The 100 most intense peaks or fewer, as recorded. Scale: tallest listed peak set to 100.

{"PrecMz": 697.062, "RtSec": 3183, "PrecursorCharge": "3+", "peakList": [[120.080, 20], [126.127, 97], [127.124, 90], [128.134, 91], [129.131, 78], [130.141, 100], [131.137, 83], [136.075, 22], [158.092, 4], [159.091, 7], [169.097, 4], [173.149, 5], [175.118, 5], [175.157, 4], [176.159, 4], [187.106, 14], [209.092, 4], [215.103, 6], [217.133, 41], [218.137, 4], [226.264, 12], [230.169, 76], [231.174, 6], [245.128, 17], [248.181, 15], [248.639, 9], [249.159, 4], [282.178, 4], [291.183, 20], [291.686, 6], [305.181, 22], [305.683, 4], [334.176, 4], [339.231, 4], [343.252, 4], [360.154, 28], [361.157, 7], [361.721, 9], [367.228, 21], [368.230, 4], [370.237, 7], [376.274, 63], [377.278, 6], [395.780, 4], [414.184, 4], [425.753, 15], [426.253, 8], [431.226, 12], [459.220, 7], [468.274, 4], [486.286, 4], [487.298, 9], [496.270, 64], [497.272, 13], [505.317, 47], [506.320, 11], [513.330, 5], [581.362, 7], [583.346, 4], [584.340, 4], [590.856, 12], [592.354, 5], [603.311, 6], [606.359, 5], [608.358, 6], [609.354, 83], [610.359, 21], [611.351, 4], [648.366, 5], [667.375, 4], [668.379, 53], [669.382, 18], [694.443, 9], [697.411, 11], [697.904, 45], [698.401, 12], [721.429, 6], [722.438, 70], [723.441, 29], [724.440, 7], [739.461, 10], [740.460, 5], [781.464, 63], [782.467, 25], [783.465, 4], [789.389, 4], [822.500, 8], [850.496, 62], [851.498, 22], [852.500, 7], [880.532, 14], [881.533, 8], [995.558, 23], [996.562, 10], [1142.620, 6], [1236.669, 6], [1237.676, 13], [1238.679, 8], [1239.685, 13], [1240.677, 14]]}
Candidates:
1) [TMT6plex]-HELLQPFN[Deamidated]VLYEK[TMT6plex]	confident
PTMs: a TMT 6/10/11-plex tag on the N-terminus, deamidation on N8 and a TMT 6/10/11-plex tag on K13; Backbone bonds with an ion: 12 of 12; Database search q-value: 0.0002; Source protein: Proliferation-associated protein 2G4 (PA2G4, Q9UQ80); Location: 299-311; Neutral mass: 2088.164 Da
Assigned peaks: 376.274 y_1+ | 505.317 y_2+ | 668.379 y_3+ | 781.464 y_4+ | 880.532 y_5+ | 995.558 y_6+ | 1142.620 y_7+ | 1239.685 y_8+ | 367.228 b_1+ | 496.270 b_2+ | 248.639 b_2++ | 609.354 b_3+ | 305.181 b_3++ | 722.438 b_4+ | 361.721 b_4++ | 850.496 b_5+ | 425.753 b_5++ | 339.231 a_1+ | 468.274 a_2+ | 581.362 a_3+ | 694.443 a_4+ | 822.500 a_5+ | 187.106 int. N[Deamidated]V-CO | 215.103 int. N[Deamidated]V | 217.133 int. PF-CO | 245.128 int. PF | 360.154 int. PFN[Deamidated] | 459.220 int. PFN[Deamidated]V | 120.080 immonium F | 136.075 immonium Y | 230.169 tag ion | 126.127 tag reporter | 127.124 tag reporter | 128.134 tag reporter | 129.131 tag reporter | 130.141 tag reporter | 131.137 tag reporter | 218.137 int. PF-CO isotope | 231.174 tag ion isotope | 305.683 b_3++ isotope | 361.157 int. PFN[Deamidated] isotope | 368.230 b_1+ isotope | 377.278 y_1+ isotope | 426.253 b_5++ isotope | 497.272 b_2+ isotope | 506.320 y_2+ isotope | 610.359 b_3+ isotope | 669.382 y_3+ isotope | 723.441 b_4+ isotope | 724.440 b_4+ 2nd isotope | 782.467 y_4+ isotope | 783.465 y_4+ 2nd isotope | 851.498 b_5+ isotope | 852.500 b_5+ 2nd isotope | 881.533 y_5+ isotope | 996.562 y_6+ isotope

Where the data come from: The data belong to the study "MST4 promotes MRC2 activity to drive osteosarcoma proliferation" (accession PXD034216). Organism(s): Homo sapiens. Sample conditions: strain: SaOS-2; material: osteosarcoma cells; tmt mix: MST4 overexpression and empty vector control, three replicates each. The enzyme used for digestion was trypsin. Data were collected with HCD fragmentation on Orbitrap Fusion.